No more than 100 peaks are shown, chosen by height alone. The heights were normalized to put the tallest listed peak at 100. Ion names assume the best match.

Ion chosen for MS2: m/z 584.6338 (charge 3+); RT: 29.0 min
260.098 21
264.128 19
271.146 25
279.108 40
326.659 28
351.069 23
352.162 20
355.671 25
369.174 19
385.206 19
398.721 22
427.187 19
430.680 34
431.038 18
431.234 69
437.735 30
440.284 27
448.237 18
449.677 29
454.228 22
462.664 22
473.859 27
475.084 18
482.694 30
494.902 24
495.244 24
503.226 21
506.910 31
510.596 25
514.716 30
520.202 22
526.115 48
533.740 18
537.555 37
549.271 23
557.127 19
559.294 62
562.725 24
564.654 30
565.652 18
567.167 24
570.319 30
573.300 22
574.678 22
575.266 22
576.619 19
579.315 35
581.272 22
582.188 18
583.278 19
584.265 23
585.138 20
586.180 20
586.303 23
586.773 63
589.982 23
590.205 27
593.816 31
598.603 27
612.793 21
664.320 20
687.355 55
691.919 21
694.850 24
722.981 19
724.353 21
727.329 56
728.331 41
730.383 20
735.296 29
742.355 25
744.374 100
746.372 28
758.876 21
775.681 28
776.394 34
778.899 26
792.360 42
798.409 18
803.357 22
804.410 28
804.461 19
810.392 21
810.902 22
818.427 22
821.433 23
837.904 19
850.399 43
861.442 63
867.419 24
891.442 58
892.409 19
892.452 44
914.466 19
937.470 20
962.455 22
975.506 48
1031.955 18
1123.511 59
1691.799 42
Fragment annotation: 431.23 y4, 559.29 y5 +Q, 687.36 y6 +Q, 744.37 y7 +G, 891.44 y8 +F, 570.32 b5, 861.44 b7 +QY, 454.23 b4-NH3, 892.45 y8 isotope
Putative peptide: NDKLVQYFGQQGQAR 90%
Mods: none
Monoisotopic mass: 1750.8751 Da
Mass error: +2.6 ppm
Matched intensity: 17%
From protein: Tetratricopeptide repeat family protein (CCNA_01396, A0A0H3C996)
Protein positions: 174-188
Observed mass: 1750.880 Da
Order taken from the database: N1-V5, Q6-Y7, G12-R15

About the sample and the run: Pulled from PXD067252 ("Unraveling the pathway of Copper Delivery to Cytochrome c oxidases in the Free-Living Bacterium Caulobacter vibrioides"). The origin of the sample is Caulobacter vibrioides NA1000. Experimental condition: strain: NA1000; material: whole cells. Protease: trypsin. The experiment used timsTOF Pro as its mass spectrometer.